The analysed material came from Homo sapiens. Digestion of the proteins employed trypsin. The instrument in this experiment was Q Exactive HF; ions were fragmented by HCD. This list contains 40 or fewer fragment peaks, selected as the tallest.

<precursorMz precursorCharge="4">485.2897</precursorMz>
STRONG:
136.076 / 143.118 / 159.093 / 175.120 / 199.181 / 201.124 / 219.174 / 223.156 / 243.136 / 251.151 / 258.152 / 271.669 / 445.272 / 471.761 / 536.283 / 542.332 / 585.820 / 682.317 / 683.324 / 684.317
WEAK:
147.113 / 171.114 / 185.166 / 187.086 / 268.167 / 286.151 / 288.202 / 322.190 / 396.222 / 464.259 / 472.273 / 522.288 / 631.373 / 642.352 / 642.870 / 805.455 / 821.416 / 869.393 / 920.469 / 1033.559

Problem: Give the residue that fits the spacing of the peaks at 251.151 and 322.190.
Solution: Gap 71.039: alanine (A), residue mass 71.037.

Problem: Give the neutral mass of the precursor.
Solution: 1937.130 Da. Working: subtract the proton mass 1.00728 from the m/z, then multiply by 4.

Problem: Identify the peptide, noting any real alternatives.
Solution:
* HIAAAIEVHEVLLPGLQK	99%

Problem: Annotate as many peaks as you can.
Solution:
y5 542.332
b10 2+ 536.283
b11 2+ 585.820
y5 2+ 271.669
b2 251.151
a2 223.156
y4 445.272
internal GL-CO 143.118
internal IE 243.136
b9 2+ 471.761
b12 2+ 642.352
b8 805.455
internal PGLQ 396.222
y1 147.113
b5 464.259
b3 322.190
internal LPG 268.167
internal GL 171.114

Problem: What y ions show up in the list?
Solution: y1, y4 and y5.

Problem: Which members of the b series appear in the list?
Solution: b2, b3, b5, b8, b9, b10, b11 and b12.

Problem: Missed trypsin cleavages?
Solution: The peptide contains none.